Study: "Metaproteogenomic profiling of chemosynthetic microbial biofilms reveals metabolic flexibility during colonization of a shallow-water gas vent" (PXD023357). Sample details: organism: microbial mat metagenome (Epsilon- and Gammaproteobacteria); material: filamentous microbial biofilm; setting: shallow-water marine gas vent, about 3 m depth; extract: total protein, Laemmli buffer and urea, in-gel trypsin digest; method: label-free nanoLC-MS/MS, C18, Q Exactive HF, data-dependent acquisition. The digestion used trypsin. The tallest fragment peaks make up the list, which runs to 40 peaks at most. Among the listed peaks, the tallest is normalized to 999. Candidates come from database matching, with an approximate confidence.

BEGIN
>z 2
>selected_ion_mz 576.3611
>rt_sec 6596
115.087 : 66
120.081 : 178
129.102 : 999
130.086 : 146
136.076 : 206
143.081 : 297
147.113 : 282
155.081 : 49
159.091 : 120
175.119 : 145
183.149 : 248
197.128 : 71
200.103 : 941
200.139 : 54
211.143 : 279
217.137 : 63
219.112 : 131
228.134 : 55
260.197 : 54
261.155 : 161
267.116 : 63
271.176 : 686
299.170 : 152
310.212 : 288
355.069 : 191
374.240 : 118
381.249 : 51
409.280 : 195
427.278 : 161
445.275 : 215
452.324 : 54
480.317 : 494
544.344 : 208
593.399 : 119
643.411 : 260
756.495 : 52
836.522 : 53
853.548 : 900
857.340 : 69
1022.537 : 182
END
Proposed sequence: AAGVPIVVAINK
P(correct): 99%
Chemical formula: C53H94N14O14; Share of listed intensity explained: 83%; Stretches of unproven order: none
Labelled peaks: {"y1": 147.113, "y2": 261.155, "y3": 374.240, "y4": 445.275, "y5": 544.344, "y6": 643.411, "y7": 756.495, "y8": 853.548, "y8++": 427.278, "b2": 143.081, "b3": 200.103, "b4": 299.170, "y1-H2O": 129.102, "y1-NH3": 130.086, "y8-NH3": 836.522, "a2": 115.087, "a4": 271.176, "int PI-CO": 183.149, "int VP": 197.128, "int IN-CO": 200.139, "int PI": 211.143, "int IN": 228.134, "int VPI": 310.212, "int VPIV": 409.280, "int PIVVA": 480.317, "int PIVVAI": 593.399}